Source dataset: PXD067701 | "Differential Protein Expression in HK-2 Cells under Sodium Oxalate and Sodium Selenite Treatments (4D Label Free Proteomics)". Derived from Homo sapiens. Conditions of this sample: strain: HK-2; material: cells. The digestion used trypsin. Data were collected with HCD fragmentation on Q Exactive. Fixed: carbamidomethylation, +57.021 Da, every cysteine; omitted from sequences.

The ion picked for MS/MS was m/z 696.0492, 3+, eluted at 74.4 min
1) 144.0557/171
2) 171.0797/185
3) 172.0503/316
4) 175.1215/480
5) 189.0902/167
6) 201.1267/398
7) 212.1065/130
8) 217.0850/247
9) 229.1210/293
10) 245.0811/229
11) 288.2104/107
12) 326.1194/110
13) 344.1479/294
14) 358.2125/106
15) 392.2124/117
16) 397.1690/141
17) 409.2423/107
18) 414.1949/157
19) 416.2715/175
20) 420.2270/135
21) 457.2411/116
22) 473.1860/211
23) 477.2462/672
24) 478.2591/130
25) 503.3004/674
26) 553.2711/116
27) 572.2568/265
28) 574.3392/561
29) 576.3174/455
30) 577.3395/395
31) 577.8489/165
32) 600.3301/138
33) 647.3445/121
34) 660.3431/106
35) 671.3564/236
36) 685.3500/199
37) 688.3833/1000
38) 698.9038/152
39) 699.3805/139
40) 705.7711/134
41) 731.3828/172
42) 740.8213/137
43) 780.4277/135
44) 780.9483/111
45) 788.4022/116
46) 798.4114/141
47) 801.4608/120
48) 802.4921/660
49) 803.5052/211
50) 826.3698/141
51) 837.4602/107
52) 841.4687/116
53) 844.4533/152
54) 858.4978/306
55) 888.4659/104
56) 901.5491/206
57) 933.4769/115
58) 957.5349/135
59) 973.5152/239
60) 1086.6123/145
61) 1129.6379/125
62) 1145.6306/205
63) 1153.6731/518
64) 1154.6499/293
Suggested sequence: NPMALYGSVPVLLAHNPHR
Confidence in the match: very high
PTMs: none
Error: +15.1 ppm
Explained intensity: 19%
Bond coverage: 10 of 18
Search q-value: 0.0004
Source protein: Neutral alpha-glucosidase AB (GANAB, Q14697)
Fragment annotation: 1153.6731 y_10, 175.1215 y_1, 577.3395 y_10(2+), 731.3828 y_6, 844.4533 y_7, 698.9038 y_13(2+), 780.4277 y_14(2+), 957.5349 y_8, 212.1065 b_2, 392.2124 y_3-17, 933.4769 b_9, 326.1194 b_3-17, 409.2423 y_3, 660.3431 y_5